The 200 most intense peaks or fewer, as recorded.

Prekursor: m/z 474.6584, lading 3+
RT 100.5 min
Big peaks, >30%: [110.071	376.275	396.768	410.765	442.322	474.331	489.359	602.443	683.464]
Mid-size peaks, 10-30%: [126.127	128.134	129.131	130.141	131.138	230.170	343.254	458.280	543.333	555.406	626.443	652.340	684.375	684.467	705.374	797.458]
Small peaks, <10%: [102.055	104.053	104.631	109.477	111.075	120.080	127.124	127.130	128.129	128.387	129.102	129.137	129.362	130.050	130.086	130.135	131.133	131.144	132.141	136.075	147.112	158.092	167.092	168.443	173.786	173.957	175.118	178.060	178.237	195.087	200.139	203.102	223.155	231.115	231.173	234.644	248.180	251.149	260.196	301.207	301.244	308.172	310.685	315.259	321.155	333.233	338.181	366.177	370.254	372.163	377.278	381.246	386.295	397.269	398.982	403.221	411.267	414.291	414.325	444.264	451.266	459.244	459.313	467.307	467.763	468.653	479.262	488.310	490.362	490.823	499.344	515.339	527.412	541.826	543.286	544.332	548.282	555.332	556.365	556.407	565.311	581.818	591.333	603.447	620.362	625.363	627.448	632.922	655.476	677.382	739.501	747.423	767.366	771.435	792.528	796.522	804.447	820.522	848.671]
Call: [TMT6plex]-LVIAGHLLK[TMT6plex] [very strong, 99%]
Modifications: a TMT 6/10/11-plex tag on the N-terminus and a TMT 6/10/11-plex tag on K9
Share of listed intensity explained: 64%
Bonds covered: 8 of 8
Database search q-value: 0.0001
Protein match: short-chain acyl-CoA dehydrogenase (ACADS, A0ABI7YVI9)
Neutral mass: 1420.953 Da
Fragment assignments:
y1: 376.275
y2: 489.359
y3: 602.443
y4: 739.501
y4++: 370.254
y5: 796.522
y7++: 490.823
b1: 343.254
b2: 442.322
b3: 555.406
b4: 626.443
b5: 683.464
b6: 820.522
b6++: 410.765
b7++: 467.307
a1: 315.259
a2: 414.325
a3: 527.412
a6: 792.528
parent-H2O+++: 468.653
int GH-CO: 167.092
int GH: 195.087
int HL-CO: 223.155
int HL: 251.149
int GHL: 308.172
immonium H: 110.071
intact tag: 230.170
reporter ion: 126.127
reporter ion: 127.124
reporter ion: 127.130
reporter ion: 128.129
reporter ion: 128.134
reporter ion: 129.131
reporter ion: 129.137
reporter ion: 130.135
reporter ion: 130.141
reporter ion: 131.133
reporter ion: 131.138
reporter ion: 131.144
immonium H M+1: 111.075
reporter ion M+1: 132.141
intact tag M+1: 231.173
y1 M+1: 377.278
b6++ M+1: 411.267
y2 M+1: 490.362
b3 M+1: 556.407
y3 M+1: 603.447
b4 M+1: 627.448
b5 M+1: 684.467

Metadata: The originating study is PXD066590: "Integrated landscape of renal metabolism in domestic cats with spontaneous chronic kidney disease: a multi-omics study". The sample was taken from Felis catus. Conditions of this sample: material: kidney cortex. The protein sample was treated with trypsin for digestion. Analysis was carried out on Orbitrap Fusion Lumos.